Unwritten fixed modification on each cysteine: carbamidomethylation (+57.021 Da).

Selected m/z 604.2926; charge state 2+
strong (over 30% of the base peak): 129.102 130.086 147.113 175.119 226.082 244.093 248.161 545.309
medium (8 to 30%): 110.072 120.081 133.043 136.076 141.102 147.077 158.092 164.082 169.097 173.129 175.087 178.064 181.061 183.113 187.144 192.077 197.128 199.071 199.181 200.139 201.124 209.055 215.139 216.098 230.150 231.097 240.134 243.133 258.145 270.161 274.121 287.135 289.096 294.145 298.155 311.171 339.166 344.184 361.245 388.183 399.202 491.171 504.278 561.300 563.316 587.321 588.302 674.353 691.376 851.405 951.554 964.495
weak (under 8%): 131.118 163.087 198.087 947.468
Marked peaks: [(147.113, "y1"), (248.161, "y2"), (361.245, "y3"), (563.316, "y4"), (691.376, "y5"), (851.405, "y6"), (964.495, "y7"), (244.093, "b2"), (129.102, "y1-H2O"), (130.086, "y1-NH3"), (230.150, "y2-H2O"), (545.309, "y4-H2O"), (674.353, "y5-NH3"), (947.468, "y7-NH3"), (226.082, "b2-H2O"), (339.166, "b3-H2O"), (216.098, "a2"), (491.171, "int(CQW(+15.99))"), (133.043, "immonium C(cam)")]
Best candidate: ENICQW(+15.99)LTK (strong)
Chemical formula: C52H82N14O17S
Theoretical neutral mass: 1206.5703 Da
Precursor mass error: +0.3 ppm
Share of listed intensity explained: 40%
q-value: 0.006
Taxon: Spodoptera frugiperda
Observed mass: 1206.571 Da

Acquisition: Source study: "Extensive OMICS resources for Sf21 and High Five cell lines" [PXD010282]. The study's record names Spodoptera frugiperda and Trichoplusia ni. Recorded for this sample: strain: Sf21; material: cells; extract: tryptic peptides, high pH reversed-phase prefractionated; method: MaxQuant Andromeda peak list, HCD FTMS. Proteolysis was carried out with trypsin. Fragment peaks have been charge-reduced to 1+ wherever their charge could be determined.